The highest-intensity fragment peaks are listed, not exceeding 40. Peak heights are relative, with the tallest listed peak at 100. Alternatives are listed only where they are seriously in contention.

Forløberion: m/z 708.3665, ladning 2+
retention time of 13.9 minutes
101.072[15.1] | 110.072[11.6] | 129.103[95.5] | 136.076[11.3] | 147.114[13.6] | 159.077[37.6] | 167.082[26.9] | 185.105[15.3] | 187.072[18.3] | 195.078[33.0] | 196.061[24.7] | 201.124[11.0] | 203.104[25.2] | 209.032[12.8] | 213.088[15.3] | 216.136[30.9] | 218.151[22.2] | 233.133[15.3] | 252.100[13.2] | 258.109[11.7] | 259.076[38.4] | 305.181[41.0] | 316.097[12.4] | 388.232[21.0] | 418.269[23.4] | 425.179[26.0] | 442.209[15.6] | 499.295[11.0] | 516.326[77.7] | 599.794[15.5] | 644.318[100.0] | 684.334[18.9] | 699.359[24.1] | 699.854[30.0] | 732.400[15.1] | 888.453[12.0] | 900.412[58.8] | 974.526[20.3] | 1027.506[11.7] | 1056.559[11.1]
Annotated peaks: y1 +K at 147.114; y2 +A at 218.151; y5 +AAR at 516.326; y7 +TD at 732.400; y9 +LE at 974.526; b1 +[+27.9949]-R at 185.105; b4 +AGE at 442.209; b6 +LE at 684.334; b8 +TD at 900.412; b11(2+) +AAR at 599.794; y1-H2O at 129.103; y2-NH3 at 201.124; y5-NH3 at 499.295; b4-NH3 at 425.179; precursor-H2O(2+) at 699.359; precursor-NH3(2+) at 699.854; int(AGE) at 258.109
Call: [+27.9949]-RAGELETDAARAK
P(correct): 0.85
Modifications: formylation on the N-terminus | Elemental formula: C57H98N20O22 | Precursor error: +1.4 ppm | Explained intensity: 46% | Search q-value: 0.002

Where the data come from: Sampled organism(s): Nitrospira moscoviensis. Protein digestion was performed with trypsin. What were the spectra measured on? Q Exactive.